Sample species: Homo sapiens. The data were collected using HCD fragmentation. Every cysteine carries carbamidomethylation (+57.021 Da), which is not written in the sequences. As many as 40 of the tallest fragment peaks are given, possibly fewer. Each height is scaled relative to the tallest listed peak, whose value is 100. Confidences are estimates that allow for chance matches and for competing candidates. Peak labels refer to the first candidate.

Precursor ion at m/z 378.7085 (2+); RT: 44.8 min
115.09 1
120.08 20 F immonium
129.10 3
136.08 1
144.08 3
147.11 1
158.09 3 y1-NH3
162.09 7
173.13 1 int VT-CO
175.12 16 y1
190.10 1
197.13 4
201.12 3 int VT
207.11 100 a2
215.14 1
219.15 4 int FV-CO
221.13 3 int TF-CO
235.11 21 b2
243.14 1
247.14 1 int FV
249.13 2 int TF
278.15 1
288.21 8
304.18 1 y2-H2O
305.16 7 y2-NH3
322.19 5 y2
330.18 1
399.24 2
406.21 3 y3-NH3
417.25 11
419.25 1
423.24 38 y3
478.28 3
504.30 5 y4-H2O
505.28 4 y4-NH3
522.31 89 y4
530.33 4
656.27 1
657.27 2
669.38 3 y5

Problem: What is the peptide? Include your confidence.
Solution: SFVTFR [very high, 99%]

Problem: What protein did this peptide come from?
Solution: Cadherin EGF LAG seven-pass G-type receptor 1 (CELSR1, Q9NYQ6), residues 1451 to 1456 (not unique: other genes encoding it, 1).

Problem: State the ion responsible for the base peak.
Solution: m/z 207.11 is a2: the first 2 residues (SF), charge 1+, minus CO.